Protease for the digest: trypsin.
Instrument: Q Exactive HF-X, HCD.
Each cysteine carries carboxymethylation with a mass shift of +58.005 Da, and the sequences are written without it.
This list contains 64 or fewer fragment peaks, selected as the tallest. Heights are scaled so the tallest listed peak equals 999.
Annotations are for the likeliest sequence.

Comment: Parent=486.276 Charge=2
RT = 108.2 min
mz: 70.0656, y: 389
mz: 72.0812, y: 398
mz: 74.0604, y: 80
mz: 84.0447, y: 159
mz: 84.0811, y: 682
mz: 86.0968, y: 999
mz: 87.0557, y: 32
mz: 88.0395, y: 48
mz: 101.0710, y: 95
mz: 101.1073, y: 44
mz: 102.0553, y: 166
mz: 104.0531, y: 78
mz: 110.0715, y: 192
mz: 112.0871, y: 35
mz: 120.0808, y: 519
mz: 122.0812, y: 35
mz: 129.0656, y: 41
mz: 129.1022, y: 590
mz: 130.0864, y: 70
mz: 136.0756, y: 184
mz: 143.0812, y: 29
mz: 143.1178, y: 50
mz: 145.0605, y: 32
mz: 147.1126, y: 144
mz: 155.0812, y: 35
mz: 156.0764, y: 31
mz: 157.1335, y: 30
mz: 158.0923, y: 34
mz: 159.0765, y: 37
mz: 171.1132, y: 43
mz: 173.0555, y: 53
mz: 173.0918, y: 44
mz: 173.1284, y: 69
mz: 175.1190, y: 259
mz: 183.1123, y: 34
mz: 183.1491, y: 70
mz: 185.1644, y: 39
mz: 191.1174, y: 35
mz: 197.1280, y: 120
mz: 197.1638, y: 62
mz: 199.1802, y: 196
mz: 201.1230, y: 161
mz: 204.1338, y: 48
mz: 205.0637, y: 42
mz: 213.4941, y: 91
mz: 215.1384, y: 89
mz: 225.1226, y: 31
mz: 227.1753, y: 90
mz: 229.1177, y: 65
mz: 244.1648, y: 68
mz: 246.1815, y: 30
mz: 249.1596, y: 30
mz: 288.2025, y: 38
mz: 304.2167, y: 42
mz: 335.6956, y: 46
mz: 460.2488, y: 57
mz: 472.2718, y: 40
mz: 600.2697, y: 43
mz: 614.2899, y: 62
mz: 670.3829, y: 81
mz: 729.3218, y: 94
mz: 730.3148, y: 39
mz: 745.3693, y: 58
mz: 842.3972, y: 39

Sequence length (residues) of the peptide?
9 amino acid residues.

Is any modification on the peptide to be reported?
Modifications to report: none.

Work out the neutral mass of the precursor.
970.537 Da, which is the difference m/z − 1.00728 multiplied by 2.

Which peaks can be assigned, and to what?
147.1126 y1 +K | 244.1648 y2 +P | 745.3693 y7 | 227.1753 b2 +II | 129.1022 y1-18 | 130.0864 y1-17 | 199.1802 a2 | 70.0656 immonium P | 72.0812 immonium V | 74.0604 immonium T | 84.0447 immonium E-18 | 84.0811 immonium K-17 | 86.0968 immonium L/I | 88.0395 immonium D | 101.1073 immonium K | 102.0553 immonium E

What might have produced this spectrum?
IIEVGDTPK
Probability correct: 95%